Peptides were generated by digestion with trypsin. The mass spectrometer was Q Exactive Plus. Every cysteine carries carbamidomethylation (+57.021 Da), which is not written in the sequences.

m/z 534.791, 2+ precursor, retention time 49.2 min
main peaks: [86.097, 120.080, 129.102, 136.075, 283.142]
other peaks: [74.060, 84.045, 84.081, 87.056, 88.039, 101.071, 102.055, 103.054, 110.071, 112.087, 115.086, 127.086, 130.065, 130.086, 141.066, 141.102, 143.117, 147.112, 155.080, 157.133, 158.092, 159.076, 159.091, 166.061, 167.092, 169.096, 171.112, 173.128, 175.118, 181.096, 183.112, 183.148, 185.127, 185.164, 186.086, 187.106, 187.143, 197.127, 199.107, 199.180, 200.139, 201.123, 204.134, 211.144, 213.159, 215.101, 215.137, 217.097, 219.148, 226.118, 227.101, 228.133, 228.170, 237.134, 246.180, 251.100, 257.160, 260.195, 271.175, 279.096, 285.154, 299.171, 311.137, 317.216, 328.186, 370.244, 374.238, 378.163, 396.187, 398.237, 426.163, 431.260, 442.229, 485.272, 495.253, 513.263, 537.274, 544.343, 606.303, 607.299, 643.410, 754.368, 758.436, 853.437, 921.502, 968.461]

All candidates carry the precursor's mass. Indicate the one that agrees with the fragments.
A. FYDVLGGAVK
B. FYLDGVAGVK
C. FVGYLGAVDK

A, sequence FYDVLGGAVK. How many b and y ions does each candidate match? 11 for A, 6 for B and 2 for C.

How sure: 99%
Peak assignments: 84.081: imm. K-NH3 | 86.097: imm. L/I | 88.039: imm. D | 120.080: imm. F | 129.102: y1-H2O+ | 130.086: y1-NH3+ | 136.075: imm. Y | 143.117: internal LG-CO | 147.112: y1+ | 171.112: internal LG | 185.164: internal VL-CO | 186.086: internal GGA | 187.106: internal DV-CO | 213.159: internal VL | 215.101: internal DV | 228.133: internal LGG | 228.170: y2-H2O+ | 246.180: y2+ | 251.100: internal YD-CO | 279.096: internal YD | 283.142: a2+ | 285.154: internal GGAV | 299.171: internal LGGA | 311.137: b2+ | 317.216: y3+ | 328.186: internal DVL | 374.238: y4+ | 378.163: internal YDV | 426.163: b3+ | 431.260: y5+ | 544.343: y6+ | 643.410: y7+ | 758.436: y8+ | 921.502: y9+